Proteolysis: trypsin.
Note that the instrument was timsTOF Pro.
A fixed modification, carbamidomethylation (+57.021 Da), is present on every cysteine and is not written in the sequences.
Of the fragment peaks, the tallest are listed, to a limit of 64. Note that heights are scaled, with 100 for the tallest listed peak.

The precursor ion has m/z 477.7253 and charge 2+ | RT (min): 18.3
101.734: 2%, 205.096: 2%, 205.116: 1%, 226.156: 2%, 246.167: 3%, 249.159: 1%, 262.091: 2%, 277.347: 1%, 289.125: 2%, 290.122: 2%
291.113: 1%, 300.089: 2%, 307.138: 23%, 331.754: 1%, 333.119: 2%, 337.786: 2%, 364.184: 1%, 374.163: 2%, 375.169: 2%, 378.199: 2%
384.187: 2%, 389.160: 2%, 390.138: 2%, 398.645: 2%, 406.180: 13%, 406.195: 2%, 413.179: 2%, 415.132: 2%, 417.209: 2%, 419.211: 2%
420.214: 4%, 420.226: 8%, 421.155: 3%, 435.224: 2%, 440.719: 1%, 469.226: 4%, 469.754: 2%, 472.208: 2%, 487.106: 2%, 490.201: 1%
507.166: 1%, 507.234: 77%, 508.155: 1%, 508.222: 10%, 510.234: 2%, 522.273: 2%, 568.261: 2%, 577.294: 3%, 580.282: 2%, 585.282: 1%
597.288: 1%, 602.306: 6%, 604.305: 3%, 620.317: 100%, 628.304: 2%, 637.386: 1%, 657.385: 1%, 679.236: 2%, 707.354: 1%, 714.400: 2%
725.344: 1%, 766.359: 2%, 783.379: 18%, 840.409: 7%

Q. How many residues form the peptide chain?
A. 9 amino acid residues.

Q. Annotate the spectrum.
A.
- y4, 507.234
- y5 +I, 620.317
- y6 +Y, 783.379
- y7 +G, 840.409
- y3-NH3, 389.160
- y5-H2O, 602.306
- y6-NH3, 766.359
- internal-TCA, 333.119
- internal-ITC, 375.169
- internal-YIT, 378.199
- internal-GYIT, 435.224

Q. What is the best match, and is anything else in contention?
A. GGGYITCAR
Reliability: 99%
Lower-ranked matches: nothing close

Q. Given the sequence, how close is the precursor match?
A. From the calculated m/z, 477.7267, an error of -3.0 ppm follows.